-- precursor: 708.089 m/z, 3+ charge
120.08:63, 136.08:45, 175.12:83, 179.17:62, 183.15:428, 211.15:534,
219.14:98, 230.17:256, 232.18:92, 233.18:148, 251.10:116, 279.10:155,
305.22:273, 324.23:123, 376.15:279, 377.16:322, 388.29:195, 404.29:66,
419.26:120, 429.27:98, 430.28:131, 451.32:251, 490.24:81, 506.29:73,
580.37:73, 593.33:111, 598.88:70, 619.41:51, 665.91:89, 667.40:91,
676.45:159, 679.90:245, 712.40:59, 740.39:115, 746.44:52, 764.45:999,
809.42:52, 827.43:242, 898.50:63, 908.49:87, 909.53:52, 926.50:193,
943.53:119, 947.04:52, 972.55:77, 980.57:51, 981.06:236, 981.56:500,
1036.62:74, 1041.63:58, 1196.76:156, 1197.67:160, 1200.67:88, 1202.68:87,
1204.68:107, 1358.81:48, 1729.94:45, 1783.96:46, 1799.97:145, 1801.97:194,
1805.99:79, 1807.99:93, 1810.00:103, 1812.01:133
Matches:
#1 (tmtpro)-NSSFSVK(tmtpro)PSEK(tmtpro): 0.99
Formula: C76[13C]21H159N17[15N]6O28; Calculated mass: 2121.2252 Da; Explained intensity: 37%; Bond coverage: 10 of 10; Taxon: Mus musculus; Order not fixed by the main ion series: none
Identified fragments: F immonium = 120.08, whole tag = 305.22, b1 = 419.26, y1 = 451.32, b2 = 506.29, y2 = 580.37, b3 = 593.33, y5++ = 598.88, SVK(tmtpro) internal = 619.41, y3 = 667.40, b7++ = 679.90, a4 = 712.40, b4 = 740.39, y4-H2O = 746.44, y4 = 764.45, b5-H2O = 809.42, b5 = 827.43, a6 = 898.50, b6-H2O = 908.49, b6 = 926.50, y5 = 1196.76, b7 = 1358.81

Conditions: The sample comes from Mus musculus. Conditions of this sample: run type: fraction series; material: hippocampus; fraction: 12. Digestion of the proteins employed trypsin. The instrument was Orbitrap Exploris 480, and the fragmentation method was HCD.